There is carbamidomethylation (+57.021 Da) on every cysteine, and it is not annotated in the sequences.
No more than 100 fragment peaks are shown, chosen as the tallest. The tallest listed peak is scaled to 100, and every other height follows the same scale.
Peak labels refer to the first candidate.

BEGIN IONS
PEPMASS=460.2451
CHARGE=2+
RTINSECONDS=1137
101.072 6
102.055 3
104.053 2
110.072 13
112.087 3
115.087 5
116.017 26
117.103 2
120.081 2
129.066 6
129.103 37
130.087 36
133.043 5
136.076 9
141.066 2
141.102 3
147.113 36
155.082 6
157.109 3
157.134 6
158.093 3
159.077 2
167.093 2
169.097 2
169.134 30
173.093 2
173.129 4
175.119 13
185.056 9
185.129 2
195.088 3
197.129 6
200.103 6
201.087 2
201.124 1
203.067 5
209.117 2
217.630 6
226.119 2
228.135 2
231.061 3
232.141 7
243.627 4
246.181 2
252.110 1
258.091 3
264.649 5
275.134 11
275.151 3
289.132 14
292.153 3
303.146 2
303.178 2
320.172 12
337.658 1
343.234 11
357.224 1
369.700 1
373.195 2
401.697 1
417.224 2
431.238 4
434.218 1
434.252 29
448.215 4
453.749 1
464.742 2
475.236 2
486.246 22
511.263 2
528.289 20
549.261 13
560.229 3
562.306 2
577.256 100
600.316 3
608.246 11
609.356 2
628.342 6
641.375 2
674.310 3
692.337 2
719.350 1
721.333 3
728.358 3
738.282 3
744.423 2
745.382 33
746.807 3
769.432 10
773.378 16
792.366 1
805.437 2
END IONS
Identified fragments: y_1+ +K = 147.113; y_2+ +V = 246.181; y_3+ +P = 343.234; y_5+ +PC = 600.316; b_2+ +RY = 320.172; b_3+ +P = 417.224; b_4+ +C = 577.256; b_4++ = 289.132; b_5+ +P = 674.310; b_5++ = 337.658; b_6+ +V = 773.378; y_1-H2O+ = 129.103; y_1-NH3+ = 130.087; b_2-NH3+ = 303.146; b_4-NH3+ = 560.229; a_4+ = 549.261; a_6+ = 745.382; imm(R-NH3) = 112.087; imm(C(cam)) = 133.043; imm(Y) = 136.076
First choice: RYPCPVK [very strong, 98%]
Elemental formula: C41H66N12O10S; Theoretical neutral mass: 918.4746 Da; Mass error: +1.2 ppm; Order not shown by the fragments: R1-Y2

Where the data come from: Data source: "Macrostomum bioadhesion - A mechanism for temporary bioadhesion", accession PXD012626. Sampled organism(s): Macrostomum lignano. Conditions of this sample: strain: DV1; material: tail tissue; extract: deglycosylated. Digestion enzyme: trypsin. Run on Q Exactive, fragmented with HCD.